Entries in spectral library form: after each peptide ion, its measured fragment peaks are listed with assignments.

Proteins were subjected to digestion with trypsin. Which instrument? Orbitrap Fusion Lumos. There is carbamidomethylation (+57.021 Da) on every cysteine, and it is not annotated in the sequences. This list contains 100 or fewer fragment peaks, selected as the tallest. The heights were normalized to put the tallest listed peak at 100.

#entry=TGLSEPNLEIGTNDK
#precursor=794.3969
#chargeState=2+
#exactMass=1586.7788
     mass   rel_int       ion
=============================
  101.071         1
  102.055         1 immonium E
  129.102         2    y1-H2O
  131.081         3        a2
  136.076         5
  143.117         2 int(GL-CO)
  147.113         2        y1
  156.077         2
  159.076        11        b2
  171.113         2   int(GL)
  173.128         9 int(LS-CO)
  183.112         3 int(LS-H2O)
  184.108         1 int(PN-CO)
  185.165         3
  189.086         2 int(SE-CO)
  199.071         5 int(SE-H2O)
  201.123         7   int(LS)
  212.103        10   int(PN)
  213.159         1
  217.081         6   int(SE)
  227.139         3
  228.133         2   int(NL)
  240.134         3 int(GLS-H2O)
  243.098         3
  244.093         2
  254.150         2    b3-H2O
  258.144         2  int(GLS)
  262.139         4        y2
  272.160        12        b3
  294.108         4
  300.119         2
  312.155         2
  323.134         4
  325.186         7  int(PNL)
  339.130         6
  341.182        11    b4-H2O
  356.180         4
  357.138         8
  359.196         6        b4
  369.174         2
  375.149         3
  376.182         6        y3
  388.143         2 int(GTND)
  408.226         2
  425.200         2
  426.240         2
  436.222         3
  437.204         3
  442.230         4
  452.212         3
  454.230        16 int(EPNL)
  460.245         3
  470.223         7    b5-H2O
  477.229         7        y4
  488.234         5        b5
  501.228         1
  504.261         1
  516.241         4    y5-H2O
  517.232         3
  534.251        39        y5
  539.317         1
  565.262         2
  567.313         6 int(PNLEI)
  600.335         1
  624.333         1 int(PNLEIG)
  629.319         4    y6-H2O
  647.335        30        y6
  652.297         1
  670.311         2
  702.391         2
  704.378         1
  707.368         1
  725.380         1
  758.366         6    y7-H2O
  776.378        18        y7
  801.466         2
  803.438         2
  812.420         1        b8
  839.422         2
  872.495         3
  889.459        10        y8
  902.510         1
  923.453         2    b9-H2O
  954.450         5
  969.453         2
  986.474         1    y9-NH3
 1003.506         8        y9
 1009.554         2
 1065.517         3
 1080.588         3
 1082.537         2
 1082.549         5   y10-H2O
 1083.533         8   y10-NH3
 1100.557       100       y10
 1163.637         3
 1211.585         3   y11-H2O
 1229.598         7       y11
 1298.627         1   y12-H2O
 1316.633        15       y12
 1954.906         2
Est. probability: 0.99